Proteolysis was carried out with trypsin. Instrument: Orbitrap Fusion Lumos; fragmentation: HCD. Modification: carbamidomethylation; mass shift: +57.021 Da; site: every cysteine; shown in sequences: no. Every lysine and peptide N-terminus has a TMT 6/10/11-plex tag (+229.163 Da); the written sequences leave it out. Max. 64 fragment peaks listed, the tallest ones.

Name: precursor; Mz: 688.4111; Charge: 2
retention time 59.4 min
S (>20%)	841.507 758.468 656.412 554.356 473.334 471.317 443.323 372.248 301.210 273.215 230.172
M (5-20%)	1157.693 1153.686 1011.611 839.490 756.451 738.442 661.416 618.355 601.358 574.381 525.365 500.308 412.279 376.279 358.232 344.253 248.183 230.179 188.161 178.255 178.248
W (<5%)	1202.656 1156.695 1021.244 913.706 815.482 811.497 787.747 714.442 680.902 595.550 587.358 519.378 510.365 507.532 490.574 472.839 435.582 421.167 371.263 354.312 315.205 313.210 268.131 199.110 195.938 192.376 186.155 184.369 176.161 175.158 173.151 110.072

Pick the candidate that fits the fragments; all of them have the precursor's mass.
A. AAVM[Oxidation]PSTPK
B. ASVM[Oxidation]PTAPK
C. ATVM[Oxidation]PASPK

Final answer: A, AAVM[Oxidation]PSTPK. In terms of matched b and y ions, the counts are 9 for A, 3 for B and 3 for C.

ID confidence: 0.99
Fragment annotation:
- internal-TP, 199.110
- cleaved tag, 230.172
- a1, 273.215
- b1, 301.210
- a2, 344.253
- b2, 372.248
- y1, 376.279
- a3, 443.323
- b3, 471.317
- y2, 473.334
- b4-CH4SO, 554.356
- y3, 574.381
- b4, 618.355
- parent-CH4SO++, 656.412
- y4, 661.416
- b6-CH4SO, 738.442
- y5, 758.468
- b7-CH4SO, 839.490
- y6-CH4SO, 841.507
- y8-CH4SO, 1011.611